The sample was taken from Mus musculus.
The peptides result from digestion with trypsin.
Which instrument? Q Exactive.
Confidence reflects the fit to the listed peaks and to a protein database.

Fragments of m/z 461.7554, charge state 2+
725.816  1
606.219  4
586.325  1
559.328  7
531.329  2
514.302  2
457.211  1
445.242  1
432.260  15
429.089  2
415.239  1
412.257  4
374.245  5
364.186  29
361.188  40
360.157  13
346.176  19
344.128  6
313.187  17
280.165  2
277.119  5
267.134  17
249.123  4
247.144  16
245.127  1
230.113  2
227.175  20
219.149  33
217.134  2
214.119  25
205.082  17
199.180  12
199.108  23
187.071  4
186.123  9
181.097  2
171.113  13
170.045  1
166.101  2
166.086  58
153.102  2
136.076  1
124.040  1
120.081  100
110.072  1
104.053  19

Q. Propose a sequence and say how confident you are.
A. FVNVVPTF
How sure: 0.95

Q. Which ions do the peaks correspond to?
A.
y1: 166.086
y2: 267.134
y3: 364.186
b2: 247.144
b3: 361.188
b5: 559.328
y2-H2O: 249.123
y3-H2O: 346.176
y4-H2O: 445.242
a2: 219.149
a5: 531.329
PT-CO internal: 171.113
PT-H2O internal: 181.097
VN-CO internal: 186.123
PT internal: 199.108
VN internal: 214.119
VNV internal: 313.187
VNVV internal: 412.257
Imm-F: 120.081

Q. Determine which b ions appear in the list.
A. b2, b3 and b5.